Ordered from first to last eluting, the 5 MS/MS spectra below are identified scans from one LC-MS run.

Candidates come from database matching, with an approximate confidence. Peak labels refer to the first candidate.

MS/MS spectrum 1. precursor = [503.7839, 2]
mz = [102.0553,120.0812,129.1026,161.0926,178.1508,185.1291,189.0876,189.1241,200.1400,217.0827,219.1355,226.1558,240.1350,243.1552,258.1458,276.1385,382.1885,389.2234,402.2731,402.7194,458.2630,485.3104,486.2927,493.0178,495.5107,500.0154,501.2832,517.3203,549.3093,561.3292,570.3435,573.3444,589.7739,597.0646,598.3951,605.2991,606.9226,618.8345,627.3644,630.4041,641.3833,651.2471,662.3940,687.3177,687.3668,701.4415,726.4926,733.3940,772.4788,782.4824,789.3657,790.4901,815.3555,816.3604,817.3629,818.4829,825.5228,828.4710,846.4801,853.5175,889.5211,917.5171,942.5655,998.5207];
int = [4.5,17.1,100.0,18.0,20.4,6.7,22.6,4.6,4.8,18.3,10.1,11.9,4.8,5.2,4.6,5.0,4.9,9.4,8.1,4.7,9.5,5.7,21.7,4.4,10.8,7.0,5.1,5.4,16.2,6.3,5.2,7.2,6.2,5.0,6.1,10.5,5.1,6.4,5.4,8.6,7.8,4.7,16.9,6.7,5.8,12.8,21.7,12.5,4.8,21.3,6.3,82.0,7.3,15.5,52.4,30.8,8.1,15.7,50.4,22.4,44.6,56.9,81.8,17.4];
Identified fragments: [(161.0926, "y2 +AA"), (402.2731, "y4 +KL"), (549.3093, "y5 +M[+15.9949]"), (662.3940, "y6 +I"), (790.4901, "y7 +K"), (217.0827, "b2 +SE"), (458.2630, "b4 +KI"), (605.2991, "b5 +M[+15.9949]"), (733.3940, "b6 +K"), (846.4801, "b7 +L"), (917.5171, "b8 +A"), (485.3104, "y5-CH4SO"), (598.3951, "y6-CH4SO"), (726.4926, "y7-CH4SO"), (782.4824, "b7-CH4SO"), (828.4710, "b7-H2O"), (853.5175, "b8-CH4SO"), (189.0876, "a2"), (818.4829, "a7"), (889.5211, "a8"), (389.2234, "internal KIM[+15.9949]"), (517.3203, "internal KIM[+15.9949]K"), (102.0553, "imm E")]
Best candidate: SEKIM[+15.9949]KLAA, very high

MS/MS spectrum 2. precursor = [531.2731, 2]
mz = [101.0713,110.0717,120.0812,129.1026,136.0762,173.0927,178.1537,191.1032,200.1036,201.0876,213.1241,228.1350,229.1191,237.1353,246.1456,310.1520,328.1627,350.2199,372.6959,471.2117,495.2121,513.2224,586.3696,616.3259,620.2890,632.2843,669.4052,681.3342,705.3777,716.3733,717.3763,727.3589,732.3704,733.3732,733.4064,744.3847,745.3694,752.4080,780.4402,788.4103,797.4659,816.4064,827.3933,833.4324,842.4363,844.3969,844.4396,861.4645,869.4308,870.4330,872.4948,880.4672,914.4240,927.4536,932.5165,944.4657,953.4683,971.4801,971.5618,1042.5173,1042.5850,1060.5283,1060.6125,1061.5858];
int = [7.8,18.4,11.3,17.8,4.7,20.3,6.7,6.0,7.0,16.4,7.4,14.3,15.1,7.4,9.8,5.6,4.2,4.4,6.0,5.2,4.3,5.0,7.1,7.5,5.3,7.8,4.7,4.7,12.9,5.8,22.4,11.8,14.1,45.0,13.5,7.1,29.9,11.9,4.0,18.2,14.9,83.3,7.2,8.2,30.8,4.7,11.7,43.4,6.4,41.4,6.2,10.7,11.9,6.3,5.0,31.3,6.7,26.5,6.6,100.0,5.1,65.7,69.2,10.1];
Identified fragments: [(246.1456, "y2 +QV"), (586.3696, "y5 +RLA"), (733.4064, "y6 +M[+15.9949]"), (861.4645, "y7 +Q"), (201.0876, "b2 +AE"), (632.2843, "b5 +QM[+15.9949]R"), (745.3694, "b6 +L"), (816.4064, "b7 +A"), (944.4657, "b8 +Q"), (228.1350, "y2-H2O"), (229.1191, "y2-NH3"), (669.4052, "y6-CH4SO"), (716.3733, "y6-NH3"), (797.4659, "y7-CH4SO"), (844.4396, "y7-NH3"), (727.3589, "b6-H2O"), (752.4080, "b7-CH4SO"), (880.4672, "b8-CH4SO"), (173.0927, "a2"), (717.3763, "a6"), (788.4103, "a7"), (101.0713, "imm Q")]
Best candidate: AEQM[+15.9949]RLAQV, very high

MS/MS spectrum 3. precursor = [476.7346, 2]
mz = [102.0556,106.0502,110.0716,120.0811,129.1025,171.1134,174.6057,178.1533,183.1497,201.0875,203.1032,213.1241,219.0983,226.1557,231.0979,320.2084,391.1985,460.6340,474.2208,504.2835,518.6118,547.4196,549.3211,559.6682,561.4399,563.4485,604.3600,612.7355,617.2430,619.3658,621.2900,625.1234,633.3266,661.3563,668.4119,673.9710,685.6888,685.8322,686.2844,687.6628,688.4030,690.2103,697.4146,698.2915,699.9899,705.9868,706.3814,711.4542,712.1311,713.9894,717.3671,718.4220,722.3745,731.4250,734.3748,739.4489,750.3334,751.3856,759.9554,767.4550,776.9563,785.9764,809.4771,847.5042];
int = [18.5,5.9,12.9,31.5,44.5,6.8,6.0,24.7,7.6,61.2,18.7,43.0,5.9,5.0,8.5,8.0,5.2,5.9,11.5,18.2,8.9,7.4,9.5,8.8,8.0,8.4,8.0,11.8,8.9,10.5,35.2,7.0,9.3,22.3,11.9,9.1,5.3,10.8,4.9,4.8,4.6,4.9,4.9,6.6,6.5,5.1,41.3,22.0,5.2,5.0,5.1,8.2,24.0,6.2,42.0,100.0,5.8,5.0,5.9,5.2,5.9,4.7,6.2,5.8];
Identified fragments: [(219.0983, "y2 +EA"), (722.3745, "y6"), (231.0979, "b2 +TE"), (474.2208, "b4 +KD"), (621.2900, "b5 +F"), (734.3748, "b6 +L"), (201.0875, "y2-H2O"), (203.1032, "a2"), (706.3814, "a6"), (391.1985, "internal KDF"), (504.2835, "internal KDFL"), (102.0556, "imm E"), (120.0811, "imm F")]
Best candidate: TEKDFLEA, high

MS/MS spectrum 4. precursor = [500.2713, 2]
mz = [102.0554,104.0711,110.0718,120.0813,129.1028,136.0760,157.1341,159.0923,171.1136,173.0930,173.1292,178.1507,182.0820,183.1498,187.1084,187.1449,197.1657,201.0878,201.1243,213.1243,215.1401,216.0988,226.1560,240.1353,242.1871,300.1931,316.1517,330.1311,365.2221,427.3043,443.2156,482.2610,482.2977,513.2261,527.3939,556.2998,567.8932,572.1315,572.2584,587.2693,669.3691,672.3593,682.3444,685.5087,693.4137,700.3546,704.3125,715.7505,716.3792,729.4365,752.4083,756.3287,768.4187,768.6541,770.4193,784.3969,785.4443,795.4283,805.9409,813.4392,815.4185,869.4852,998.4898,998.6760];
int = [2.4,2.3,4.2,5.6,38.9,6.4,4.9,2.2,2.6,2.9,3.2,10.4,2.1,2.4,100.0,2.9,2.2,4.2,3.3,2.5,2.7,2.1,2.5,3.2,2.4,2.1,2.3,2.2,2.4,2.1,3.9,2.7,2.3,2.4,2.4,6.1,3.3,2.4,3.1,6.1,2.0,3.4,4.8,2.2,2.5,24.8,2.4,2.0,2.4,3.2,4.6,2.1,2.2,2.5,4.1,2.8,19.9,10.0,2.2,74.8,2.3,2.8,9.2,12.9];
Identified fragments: [(187.1084, "y2 +PA"), (300.1931, "y3 +L"), (587.2693, "b5"), (700.3546, "b6 +L"), (813.4392, "b7 +L"), (240.1353, "b2-H2O"), (682.3444, "b6-H2O"), (795.4283, "b7-H2O"), (672.3593, "a6"), (785.4443, "a7"), (173.0930, "internal EA-CO"), (201.0878, "internal EA"), (330.1311, "internal EAE"), (443.2156, "internal AEEL"), (102.0554, "imm E")]
Best candidate: KEAEELLPA, high

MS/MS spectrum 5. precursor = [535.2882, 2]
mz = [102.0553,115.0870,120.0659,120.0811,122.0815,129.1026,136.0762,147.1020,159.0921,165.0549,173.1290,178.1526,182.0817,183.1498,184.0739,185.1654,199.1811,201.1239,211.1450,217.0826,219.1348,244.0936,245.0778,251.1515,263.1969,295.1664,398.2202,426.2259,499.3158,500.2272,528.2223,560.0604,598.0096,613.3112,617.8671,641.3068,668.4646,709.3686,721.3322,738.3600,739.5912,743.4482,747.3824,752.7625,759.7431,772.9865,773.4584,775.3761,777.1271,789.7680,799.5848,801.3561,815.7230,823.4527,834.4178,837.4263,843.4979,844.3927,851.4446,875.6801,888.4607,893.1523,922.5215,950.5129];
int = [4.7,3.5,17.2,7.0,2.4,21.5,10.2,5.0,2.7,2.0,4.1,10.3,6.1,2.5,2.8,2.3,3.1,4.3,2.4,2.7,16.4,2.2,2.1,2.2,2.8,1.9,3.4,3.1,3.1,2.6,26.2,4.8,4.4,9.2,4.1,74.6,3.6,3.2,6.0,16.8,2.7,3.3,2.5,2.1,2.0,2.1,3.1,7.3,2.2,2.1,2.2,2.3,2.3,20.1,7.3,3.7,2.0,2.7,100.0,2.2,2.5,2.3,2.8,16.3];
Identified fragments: [(120.0659, "y1 +T"), (219.1348, "y2 +V"), (244.0936, "b2 +NE"), (528.2223, "b4 +FH"), (641.3068, "b5 +I"), (738.3600, "b6 +P"), (851.4446, "b7 +L"), (426.2259, "b7^2+"), (950.5129, "b8 +V"), (102.0553, "y1-H2O"), (201.1239, "y2-H2O"), (721.3322, "b6-NH3"), (834.4178, "b7-NH3"), (500.2272, "a4"), (613.3112, "a5"), (823.4527, "a7"), (922.5215, "a8"), (183.1498, "internal IP-CO"), (211.1450, "internal IP"), (251.1515, "internal HI"), (398.2202, "internal FHI"), (120.0811, "imm F")]
Best candidate: NEFHIPLVT, very high

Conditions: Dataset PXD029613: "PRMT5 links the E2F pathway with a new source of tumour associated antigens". The sample under study is from Homo sapiens. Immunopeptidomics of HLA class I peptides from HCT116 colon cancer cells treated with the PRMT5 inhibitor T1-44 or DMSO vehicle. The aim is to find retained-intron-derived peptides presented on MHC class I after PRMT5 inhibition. Sample details: strain: HCT116; material: colon cancer cells. The samples were not digested with a protease. The data come from Orbitrap Fusion Lumos.